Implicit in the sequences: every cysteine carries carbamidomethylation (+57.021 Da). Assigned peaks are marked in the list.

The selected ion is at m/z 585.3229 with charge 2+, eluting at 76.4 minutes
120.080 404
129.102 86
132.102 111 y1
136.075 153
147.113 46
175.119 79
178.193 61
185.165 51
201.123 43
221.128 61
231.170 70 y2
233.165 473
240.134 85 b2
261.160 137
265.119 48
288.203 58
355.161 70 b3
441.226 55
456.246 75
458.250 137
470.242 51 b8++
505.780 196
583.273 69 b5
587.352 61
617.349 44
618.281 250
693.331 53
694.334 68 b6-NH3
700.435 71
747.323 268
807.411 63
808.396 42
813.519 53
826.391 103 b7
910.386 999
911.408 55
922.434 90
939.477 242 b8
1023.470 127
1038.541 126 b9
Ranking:
  (-17.03)-QKDIDKDLVI	99%
Modifications: cyclisation to pyroglutamate on the N-terminus
Elemental formula: C52H88N12O18
Calculated monoisotopic mass: 1168.6340 Da
Precursor mass error: -2.3 ppm
Matched intensity: 19%
Cleavages seen: 6 of 9
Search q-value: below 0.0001
Stretches of unproven order: Q1-K2, I4-D5, K6-D7
Likely co-fragmented peptide: FLYECPWR, charge 2, m/z 585.77; its peaks: y1 175.119, b2 261.160, y3 458.250, y4 618.281, y5 747.323, y6 910.386, y7 1023.470

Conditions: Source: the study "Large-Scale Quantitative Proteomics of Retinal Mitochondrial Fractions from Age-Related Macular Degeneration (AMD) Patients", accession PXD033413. The material is from Homo sapiens. Sample conditions: material: retinal pigment epithelium, organelle-enriched fraction; clinical group: no AMD (Minnesota Grading System stage 1). The digest was prepared with trypsin. Analysis was carried out on Orbitrap Fusion Lumos.